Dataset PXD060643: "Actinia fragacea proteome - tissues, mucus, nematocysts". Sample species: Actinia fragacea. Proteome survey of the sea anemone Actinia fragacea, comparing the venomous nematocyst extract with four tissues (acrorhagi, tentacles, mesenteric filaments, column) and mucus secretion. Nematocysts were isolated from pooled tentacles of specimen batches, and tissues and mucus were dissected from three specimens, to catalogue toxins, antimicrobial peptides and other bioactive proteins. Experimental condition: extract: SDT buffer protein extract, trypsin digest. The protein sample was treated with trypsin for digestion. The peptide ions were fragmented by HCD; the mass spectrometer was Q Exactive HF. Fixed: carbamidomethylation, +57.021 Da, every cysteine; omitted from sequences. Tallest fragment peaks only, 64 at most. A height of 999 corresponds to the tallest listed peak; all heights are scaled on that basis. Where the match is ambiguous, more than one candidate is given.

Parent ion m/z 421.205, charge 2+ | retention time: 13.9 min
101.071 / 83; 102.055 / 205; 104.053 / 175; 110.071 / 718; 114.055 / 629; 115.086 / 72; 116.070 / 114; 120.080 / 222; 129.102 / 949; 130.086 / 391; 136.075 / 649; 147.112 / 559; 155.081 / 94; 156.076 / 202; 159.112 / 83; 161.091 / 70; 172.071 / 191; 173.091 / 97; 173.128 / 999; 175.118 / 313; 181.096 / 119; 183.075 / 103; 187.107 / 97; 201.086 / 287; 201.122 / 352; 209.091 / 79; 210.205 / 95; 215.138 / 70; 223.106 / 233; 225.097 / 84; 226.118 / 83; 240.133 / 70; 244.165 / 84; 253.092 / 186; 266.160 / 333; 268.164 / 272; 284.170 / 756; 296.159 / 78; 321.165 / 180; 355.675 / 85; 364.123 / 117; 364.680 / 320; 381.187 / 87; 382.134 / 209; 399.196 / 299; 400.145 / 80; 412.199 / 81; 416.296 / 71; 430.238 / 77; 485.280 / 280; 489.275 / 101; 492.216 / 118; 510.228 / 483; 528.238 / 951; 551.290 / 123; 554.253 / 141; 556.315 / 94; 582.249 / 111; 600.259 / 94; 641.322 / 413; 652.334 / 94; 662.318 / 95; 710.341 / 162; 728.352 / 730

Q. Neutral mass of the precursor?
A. Computed: 840.395 Da. Method: (m/z − 1.00728) × 2.

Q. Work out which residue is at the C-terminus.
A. That is lysine (K).

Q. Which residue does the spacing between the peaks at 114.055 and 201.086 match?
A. The difference is 87.031, which corresponds to serine (S), residue mass 87.032.

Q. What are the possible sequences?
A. (ac)-ASLEDHK (prob. 0.99)

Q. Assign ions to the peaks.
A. 147.112 = y1 | 284.170 = y2 | 399.196 = y3 | 528.238 = y4 | 641.322 = y5 | 321.165 = y5²⁺ | 728.352 = y6 | 364.680 = y6²⁺ | 114.055 = b1 | 201.086 = b2 | 129.102 = y1-H2O | 130.086 = y1-NH3 | 266.160 = y2-H2O | 381.187 = y3-H2O | 510.228 = y4-H2O | 710.341 = y6-H2O | 355.675 = y6-H2O²⁺ | 183.075 = b2-H2O | 296.159 = b3-H2O | 173.091 = a2 | 412.199 = p-H2O²⁺ | 173.128 = int SL-CO | 201.122 = int SL | 225.097 = int DH-CO | 253.092 = int DH | 364.123 = int EDH-H2O | 382.134 = int EDH | 102.055 = imm E | 110.071 = imm H

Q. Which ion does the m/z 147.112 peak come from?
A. Ion y1 is the peak at m/z 147.112: the last residue (K), charge 1+.